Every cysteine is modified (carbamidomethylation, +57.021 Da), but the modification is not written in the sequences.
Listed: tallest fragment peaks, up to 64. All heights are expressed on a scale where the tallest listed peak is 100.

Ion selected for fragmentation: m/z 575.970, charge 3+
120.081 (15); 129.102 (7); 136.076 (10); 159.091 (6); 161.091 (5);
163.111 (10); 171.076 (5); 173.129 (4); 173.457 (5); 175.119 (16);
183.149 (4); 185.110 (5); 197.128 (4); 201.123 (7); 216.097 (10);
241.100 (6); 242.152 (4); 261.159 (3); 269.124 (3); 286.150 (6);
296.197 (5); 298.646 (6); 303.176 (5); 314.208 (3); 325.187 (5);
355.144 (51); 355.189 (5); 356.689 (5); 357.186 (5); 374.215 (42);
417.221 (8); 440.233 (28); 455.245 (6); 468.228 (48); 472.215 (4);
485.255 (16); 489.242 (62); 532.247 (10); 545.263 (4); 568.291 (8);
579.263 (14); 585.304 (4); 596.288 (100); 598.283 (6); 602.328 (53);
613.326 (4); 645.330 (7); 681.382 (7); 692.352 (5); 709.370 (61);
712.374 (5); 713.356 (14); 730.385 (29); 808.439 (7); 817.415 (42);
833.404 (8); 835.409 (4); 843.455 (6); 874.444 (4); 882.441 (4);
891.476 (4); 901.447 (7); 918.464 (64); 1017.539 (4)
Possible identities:
* EEVLPINVGMLNGGQR (confidence 0.90)
Modifications: none
Theoretical neutral mass: 1724.8880 Da
Matched intensity: 5%
Bond coverage: 5 of 15
Organism: Homo sapiens
Assigned peaks: y1 = 175.12, y2-17 = 286.15, y2 = 303.18, y4 = 417.22, b5 = 568.29, b6 = 681.38

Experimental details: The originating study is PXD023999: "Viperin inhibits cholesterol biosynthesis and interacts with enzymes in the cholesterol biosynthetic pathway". Derived from Homo sapiens. The sample: strain: HEK293T; material: cells; genotype: 3x-FLAG-viperin overexpression; treatment: anti-FLAG pull-down; extract: anti-FLAG immunoprecipitation. Proteins were proteolysed with trypsin. Fragmentation by HCD; spectra measured on Orbitrap Fusion.